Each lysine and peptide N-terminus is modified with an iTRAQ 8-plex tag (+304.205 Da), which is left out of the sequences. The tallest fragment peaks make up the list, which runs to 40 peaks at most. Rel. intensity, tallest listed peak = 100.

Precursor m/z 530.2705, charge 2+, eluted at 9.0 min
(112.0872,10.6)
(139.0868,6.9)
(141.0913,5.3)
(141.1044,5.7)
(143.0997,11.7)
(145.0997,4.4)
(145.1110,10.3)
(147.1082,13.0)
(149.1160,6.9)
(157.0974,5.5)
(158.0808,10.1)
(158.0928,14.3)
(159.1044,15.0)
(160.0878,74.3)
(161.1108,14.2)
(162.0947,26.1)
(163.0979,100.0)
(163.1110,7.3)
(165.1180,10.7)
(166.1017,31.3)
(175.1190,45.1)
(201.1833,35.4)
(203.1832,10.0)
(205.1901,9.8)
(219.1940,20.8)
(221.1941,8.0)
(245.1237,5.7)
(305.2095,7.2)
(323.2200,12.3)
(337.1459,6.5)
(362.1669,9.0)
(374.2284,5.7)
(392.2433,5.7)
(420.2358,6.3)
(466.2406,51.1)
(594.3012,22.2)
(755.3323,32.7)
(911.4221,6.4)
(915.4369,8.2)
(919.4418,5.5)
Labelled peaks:
- y1, 175.1190
- y4, 466.2406
- b1, 392.2433
- b3, 594.3012
- y1-17, 158.0928
- y2-17, 245.1237
- Imm-R-17, 112.0872
Proposed peptide: SSDFGSR 0.90
Elemental formula: C37[13C]7H70N13[15N]O16
Theoretical neutral mass: 1058.5299 Da
Explained intensity: 22%
Backbone bonds with an ion: 3 of 6
From protein: Spliceosome associated factor 1, recruiter of U4/U6.U5 tri-snRNP (A0A3Q1G826)
Residues: 409-415

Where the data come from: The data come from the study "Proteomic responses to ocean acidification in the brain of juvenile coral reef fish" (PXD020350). The analysed material came from Acanthochromis polyacanthus. Sample conditions: material: whole brain; time: juvenile, 5 weeks old; extract: protein, tryptic peptides, SCX fractionated; mixed channels: control and elevated CO2 (short-term, long-term, inter-generational) for sensitive and tolerant parental phenotypes. Digestion was done with trypsin. Measured on Q Exactive HF.